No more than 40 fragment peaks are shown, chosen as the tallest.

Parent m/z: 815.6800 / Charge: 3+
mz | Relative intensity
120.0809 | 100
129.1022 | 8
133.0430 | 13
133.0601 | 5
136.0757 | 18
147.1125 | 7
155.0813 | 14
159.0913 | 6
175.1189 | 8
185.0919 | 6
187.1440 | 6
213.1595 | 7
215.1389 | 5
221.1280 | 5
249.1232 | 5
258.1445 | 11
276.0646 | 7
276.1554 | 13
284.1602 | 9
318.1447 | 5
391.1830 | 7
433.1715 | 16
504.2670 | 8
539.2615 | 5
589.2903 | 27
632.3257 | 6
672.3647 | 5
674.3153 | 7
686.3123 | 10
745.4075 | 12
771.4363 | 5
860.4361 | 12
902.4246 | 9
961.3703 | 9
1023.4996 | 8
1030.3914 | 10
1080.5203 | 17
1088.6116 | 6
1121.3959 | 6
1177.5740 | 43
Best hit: SPVSWEC[Carbamidomethyl]DC[Carbamidomethyl]FPGYDLQLDEK (very likely, 90%)
Modifications: carbamidomethylation on C7 and carbamidomethylation on C9
Molecular formula: C107H153N25O37S2
Explained intensity: 84%
Cleavages seen: 15 of 19
Species: Homo sapiens
Residues the ladder does not order: S1-P2, S4-E6, C7-D8
Ions assigned:
F immonium	120.0809
y10	1177.5740
y10++	589.2903
Y immonium	136.0757
y9	1080.5203
PGYD internal	433.1715
PG internal	155.0813
C(cam) immonium	133.0430
y2	276.1554
y7	860.4361
y6	745.4075
y2-H2O	258.1445
b6	686.3123
b3	284.1602
b8	961.3703
y1-H2O	129.1022
y4	504.2670
y8	1023.4996
y3	391.1830
PGYDLQ internal	674.3153
y1	147.1125
C[Carbamidomethyl]D internal	276.0646
y5	632.3257
b9	1121.3959
b2	185.0919
W immonium	159.0913
b5-H2O	539.2615
PGY internal	318.1447

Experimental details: Sample from Homo sapiens. Acquired with HCD fragmentation.